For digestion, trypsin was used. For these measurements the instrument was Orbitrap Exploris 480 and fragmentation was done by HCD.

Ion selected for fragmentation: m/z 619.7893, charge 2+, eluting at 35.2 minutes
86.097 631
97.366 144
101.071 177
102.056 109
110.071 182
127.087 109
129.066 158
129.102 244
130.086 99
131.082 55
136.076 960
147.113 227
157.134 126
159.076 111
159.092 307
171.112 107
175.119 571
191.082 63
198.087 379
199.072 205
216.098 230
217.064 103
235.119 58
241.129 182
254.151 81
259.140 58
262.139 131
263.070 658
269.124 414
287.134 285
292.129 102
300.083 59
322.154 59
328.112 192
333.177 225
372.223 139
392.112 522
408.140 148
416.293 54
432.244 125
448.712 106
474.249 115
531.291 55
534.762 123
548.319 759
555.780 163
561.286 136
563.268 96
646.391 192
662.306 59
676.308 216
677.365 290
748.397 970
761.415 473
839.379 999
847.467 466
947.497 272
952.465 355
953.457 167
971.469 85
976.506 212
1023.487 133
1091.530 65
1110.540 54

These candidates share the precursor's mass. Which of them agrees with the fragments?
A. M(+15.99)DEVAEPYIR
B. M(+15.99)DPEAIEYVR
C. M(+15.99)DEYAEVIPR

The answer is M(+15.99)DEVAEPYIR, option A. A count of matched b and y ions gives 9 for A, 4 for B and 6 for C.

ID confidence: very high
Explained peaks: 175.119: y(1) | 548.319: y(4) | 677.365: y(5) | 748.397: y(6) | 847.467: y(7) | 976.506: y(8) | 1091.530: y(9) | 263.070: b(2) | 392.112: b(3) | 531.291: y(4)-NH3 | 199.072: b(2)-CH4SO | 328.112: b(3)-CH4SO | 171.112: int VA | 86.097: immonium L/I | 102.056: immonium E | 136.076: immonium Y